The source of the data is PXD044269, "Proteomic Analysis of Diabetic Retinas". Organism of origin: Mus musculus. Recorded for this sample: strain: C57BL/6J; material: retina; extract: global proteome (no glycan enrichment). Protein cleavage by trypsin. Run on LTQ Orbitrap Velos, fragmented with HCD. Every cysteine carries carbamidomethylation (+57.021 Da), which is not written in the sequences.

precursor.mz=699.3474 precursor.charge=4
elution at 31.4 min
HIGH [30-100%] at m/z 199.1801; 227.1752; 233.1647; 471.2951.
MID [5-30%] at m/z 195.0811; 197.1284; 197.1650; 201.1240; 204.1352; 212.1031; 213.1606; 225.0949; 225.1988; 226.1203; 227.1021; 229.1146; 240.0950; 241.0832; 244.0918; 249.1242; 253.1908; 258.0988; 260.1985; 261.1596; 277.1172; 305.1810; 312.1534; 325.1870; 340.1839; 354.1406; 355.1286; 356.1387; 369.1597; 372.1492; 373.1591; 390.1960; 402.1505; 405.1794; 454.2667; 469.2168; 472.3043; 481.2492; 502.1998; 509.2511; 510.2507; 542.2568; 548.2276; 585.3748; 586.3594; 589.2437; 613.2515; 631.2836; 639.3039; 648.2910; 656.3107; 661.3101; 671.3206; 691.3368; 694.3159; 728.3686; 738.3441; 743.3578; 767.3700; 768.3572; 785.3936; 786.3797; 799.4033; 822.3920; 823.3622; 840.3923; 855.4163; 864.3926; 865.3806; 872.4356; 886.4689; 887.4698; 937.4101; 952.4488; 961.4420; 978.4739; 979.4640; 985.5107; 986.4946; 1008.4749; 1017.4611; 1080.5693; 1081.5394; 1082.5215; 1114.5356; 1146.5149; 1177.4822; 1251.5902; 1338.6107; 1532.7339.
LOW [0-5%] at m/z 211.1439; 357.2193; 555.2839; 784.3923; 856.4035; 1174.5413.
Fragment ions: a2 at 199.18 | b2 at 227.18 | y2 at 260.20 | internal PNL at 325.19 | internal SHE at 354.14 | y3-NH3 at 357.22 | internal QEN at 372.15 | y4-NH3 at 454.27 | y4 at 471.30 | y12-NH3^2 at 661.31 | y6 at 728.37 | y13^2 at 738.34 | y7-NH3 at 768.36 | y7 at 785.39 | y15-NH3^2 at 822.39 | y8-NH3 at 855.42 | y8 at 872.44 | y17-H2O^2 at 952.45 | y17^2 at 961.44 | y9 at 985.51 | y18-NH3^2 at 1017.46 | b19^2 at 1082.52 | y10 at 1114.54 | y11 at 1251.59 | y14 at 1532.73
Peptide candidates:
1. IIIFEQENFQGHSHELSGPCPNLK | very high, 99%
PTMs: only the fixed ones | Theoretical neutral mass: 2793.3544 Da | Precursor error: +2.2 ppm | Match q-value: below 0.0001 | Protein match: Beta-crystallin B2 (Crybb2, P62696) | Species: Mus musculus | Residues the ladder does not order: I3-E7, N8-Q10, H12-S13, P21-N22, L23-K24